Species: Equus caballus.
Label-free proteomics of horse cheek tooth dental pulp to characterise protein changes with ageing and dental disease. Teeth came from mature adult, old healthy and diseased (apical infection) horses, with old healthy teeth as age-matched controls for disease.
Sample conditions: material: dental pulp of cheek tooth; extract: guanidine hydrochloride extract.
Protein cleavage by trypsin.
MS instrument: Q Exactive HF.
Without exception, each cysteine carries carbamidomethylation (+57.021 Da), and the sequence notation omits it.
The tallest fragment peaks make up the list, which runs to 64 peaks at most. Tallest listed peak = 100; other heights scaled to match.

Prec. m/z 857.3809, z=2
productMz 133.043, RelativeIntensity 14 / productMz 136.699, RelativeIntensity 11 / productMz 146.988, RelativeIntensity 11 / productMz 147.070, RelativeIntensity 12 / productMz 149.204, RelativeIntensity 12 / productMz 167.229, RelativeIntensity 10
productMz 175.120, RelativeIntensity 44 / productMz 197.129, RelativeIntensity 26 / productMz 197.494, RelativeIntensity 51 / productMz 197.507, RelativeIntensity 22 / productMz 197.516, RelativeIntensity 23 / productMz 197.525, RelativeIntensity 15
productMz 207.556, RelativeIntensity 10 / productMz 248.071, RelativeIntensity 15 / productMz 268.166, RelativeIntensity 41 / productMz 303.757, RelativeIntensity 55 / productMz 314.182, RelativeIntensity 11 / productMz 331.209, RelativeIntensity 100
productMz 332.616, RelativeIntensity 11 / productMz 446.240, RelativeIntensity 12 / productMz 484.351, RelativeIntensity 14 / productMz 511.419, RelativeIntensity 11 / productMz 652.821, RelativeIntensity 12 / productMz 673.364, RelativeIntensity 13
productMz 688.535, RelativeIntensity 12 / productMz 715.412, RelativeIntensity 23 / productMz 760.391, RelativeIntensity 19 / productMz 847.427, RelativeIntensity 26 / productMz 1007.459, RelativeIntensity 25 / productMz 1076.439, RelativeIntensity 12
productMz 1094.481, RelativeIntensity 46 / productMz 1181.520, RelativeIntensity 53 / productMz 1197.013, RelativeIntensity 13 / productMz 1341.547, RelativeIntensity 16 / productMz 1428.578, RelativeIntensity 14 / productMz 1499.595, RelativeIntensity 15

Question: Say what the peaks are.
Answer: 133.043 is Imm-C(cam); 175.120 is y1; 197.129 is b2-H2O; 248.071 is SC internal; 268.166 is b3-H2O; 314.182 is y3-NH3; 331.209 is y3; 446.240 is y4; 673.364 is y6; 760.391 is y7; 847.427 is y8; 1007.459 is y9; 1094.481 is y10; 1181.520 is y11; 1341.547 is y12; 1428.578 is y13; 1499.595 is y14

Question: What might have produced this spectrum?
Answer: LTASCSSCSSNIDGVR (almost certain, 99%)

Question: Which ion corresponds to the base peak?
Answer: The signal at m/z 331.209 corresponds to y3, namely the last 3 residues (GVR), charge 1+.

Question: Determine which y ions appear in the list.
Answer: y1, y3, y4, y6, y7, y8, y9, y10, y11, y12, y13 and y14.

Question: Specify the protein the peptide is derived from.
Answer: Bactericidal permeability-increasing protein (BPI, A0A3Q2KYS2), residues 155 to 170.

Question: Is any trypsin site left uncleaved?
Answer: Zero.